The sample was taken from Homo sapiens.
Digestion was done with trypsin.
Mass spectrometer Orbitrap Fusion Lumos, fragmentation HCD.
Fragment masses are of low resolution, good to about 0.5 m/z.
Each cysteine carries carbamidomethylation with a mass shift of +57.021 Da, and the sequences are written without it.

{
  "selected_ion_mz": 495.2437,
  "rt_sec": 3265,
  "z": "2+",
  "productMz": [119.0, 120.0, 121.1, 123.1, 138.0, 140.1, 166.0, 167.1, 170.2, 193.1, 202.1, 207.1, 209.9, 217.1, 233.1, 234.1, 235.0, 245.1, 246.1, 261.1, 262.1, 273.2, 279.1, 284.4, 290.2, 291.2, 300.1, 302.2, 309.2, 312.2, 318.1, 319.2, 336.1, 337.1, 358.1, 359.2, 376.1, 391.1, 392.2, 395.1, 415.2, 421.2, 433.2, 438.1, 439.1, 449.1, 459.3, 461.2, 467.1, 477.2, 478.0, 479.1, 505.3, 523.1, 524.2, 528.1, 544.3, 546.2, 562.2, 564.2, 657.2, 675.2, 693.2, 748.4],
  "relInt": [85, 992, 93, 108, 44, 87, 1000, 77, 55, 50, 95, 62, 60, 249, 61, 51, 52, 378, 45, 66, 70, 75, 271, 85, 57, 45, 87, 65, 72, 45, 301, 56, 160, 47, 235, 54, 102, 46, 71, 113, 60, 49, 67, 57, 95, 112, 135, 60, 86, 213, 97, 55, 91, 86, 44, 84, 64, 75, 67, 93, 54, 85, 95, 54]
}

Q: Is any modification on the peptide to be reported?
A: None to report.

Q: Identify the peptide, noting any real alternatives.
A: FSTMPFLF
Chance of being right: 0.99

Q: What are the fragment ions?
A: y1 166.0, b3-H2O 318.1, y2 279.1, b2-H2O 217.1, b3 336.1, b4-H2O 449.1, b6-H2O 693.2, a4 439.1, b5 564.2, y4 523.1, b4 467.1, y2-H2O 261.1, a2 207.1, b2 235.0